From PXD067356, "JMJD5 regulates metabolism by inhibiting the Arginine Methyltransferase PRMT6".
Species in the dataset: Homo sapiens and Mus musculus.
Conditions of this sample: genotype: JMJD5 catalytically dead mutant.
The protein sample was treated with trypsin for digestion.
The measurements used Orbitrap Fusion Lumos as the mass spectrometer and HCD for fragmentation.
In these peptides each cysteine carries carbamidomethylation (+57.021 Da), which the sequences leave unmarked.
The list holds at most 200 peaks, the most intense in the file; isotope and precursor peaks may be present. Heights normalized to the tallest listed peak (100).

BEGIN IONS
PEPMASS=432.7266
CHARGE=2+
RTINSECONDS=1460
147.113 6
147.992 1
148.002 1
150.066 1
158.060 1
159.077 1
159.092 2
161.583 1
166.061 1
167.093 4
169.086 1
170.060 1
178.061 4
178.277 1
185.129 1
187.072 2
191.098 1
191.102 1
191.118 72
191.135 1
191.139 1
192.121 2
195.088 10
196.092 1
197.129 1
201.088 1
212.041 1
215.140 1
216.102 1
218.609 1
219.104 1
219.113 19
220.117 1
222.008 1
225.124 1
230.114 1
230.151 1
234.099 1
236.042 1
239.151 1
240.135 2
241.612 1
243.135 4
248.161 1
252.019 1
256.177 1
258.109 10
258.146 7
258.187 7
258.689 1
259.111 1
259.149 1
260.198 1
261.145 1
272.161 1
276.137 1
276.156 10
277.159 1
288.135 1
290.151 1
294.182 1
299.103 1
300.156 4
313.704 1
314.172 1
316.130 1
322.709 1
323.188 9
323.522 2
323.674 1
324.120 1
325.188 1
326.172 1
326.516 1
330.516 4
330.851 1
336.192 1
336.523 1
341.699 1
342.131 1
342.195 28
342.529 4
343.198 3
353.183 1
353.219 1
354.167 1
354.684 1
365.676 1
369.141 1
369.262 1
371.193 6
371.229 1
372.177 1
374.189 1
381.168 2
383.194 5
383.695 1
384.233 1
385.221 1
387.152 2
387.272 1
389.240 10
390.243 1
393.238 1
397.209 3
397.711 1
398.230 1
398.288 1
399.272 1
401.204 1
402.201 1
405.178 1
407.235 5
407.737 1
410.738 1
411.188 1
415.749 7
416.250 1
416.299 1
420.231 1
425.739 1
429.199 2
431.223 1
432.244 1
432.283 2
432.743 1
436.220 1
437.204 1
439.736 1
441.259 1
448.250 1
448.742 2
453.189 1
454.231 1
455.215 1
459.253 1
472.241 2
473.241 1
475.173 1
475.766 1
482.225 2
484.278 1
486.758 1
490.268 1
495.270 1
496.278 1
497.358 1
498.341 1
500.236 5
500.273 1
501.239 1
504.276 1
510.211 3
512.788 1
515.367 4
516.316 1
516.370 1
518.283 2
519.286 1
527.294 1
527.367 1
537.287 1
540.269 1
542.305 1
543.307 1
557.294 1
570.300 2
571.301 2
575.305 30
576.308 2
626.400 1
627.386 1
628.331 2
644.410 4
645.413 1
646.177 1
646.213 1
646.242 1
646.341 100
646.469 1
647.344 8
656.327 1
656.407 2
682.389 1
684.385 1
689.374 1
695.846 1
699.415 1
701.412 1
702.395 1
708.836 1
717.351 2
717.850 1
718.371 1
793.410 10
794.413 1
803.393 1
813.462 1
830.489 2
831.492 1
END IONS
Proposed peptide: AFAGELEK, 99%
Calculated mass: 863.4389 Da
Mass error: -0.3 ppm
Cleavages seen: 7 of 7
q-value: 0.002
Fragment annotation:
147.11: y1
159.08: int GE-CO
187.07: int GE
191.12: a2
192.12: a2 M+1
215.14: int EL-CO
219.11: b2
220.12: b2 M+1
225.12: int EL-H2O
243.14: int EL
258.11: int AGE
258.15: y2-H2O
276.14: int FAG
276.16: y2
277.16: y2 M+1
290.15: b3
300.16: int GEL
323.67: y6²⁺
354.17: int ELE-H2O
371.19: int AGEL
371.23: y3-H2O
372.18: int ELE
389.24: y3
390.24: y3 M+1
397.21: y7²⁺
397.71: y7²⁺ M+1
405.18: int FAGE
429.20: int GELE
500.27: y4-H2O
518.28: y4
519.29: y4 M+1
557.29: y5-H2O
575.31: y5
576.31: y5 M+1
628.33: y6-H2O
646.34: y6
647.34: y6 M+1
793.41: y7
794.41: y7 M+1